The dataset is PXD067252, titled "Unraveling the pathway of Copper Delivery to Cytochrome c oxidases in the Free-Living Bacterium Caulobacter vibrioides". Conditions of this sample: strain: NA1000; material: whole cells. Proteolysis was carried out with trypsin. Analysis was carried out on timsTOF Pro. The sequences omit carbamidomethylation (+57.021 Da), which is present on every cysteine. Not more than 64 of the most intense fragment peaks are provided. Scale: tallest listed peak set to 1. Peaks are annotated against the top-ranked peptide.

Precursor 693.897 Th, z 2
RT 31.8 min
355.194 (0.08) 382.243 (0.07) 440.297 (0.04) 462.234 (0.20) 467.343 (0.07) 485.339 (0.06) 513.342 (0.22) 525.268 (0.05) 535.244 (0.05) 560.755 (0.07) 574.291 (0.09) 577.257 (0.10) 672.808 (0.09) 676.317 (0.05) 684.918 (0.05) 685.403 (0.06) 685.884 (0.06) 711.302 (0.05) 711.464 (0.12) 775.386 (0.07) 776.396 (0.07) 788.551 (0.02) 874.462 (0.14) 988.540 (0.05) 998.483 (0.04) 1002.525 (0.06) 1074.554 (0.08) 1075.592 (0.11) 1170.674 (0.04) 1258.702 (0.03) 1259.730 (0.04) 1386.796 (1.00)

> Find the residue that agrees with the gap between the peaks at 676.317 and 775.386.
A difference of 99.069 is observed; it matches valine (V), residue mass 99.068.

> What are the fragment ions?
| m/z | ion |
|---|---|
| 462.234 | y4+ |
| 577.257 | y5+ |
| 676.317 | y6+ |
| 775.386 | y7+ |
| 874.462 | y8+ |
| 1258.702 | y12+ |
| 513.342 | b5+ |
| 711.464 | b7+ |
| 382.243 | b4-H2O+ |
| 1386.796 | prec+ |

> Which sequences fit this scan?
KALSLVVVDGETR
Assignment confidence: 90%

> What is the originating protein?
Tetraacyldisaccharide 4'-kinase (lpxK, B8GYH3), residues 156 to 168.

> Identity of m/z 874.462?
m/z: 874.462 | Ion: y8+ | Description: the last 8 residues (VVVDGETR), charge 1+

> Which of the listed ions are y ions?
y4, y5, y6, y7, y8 and y12.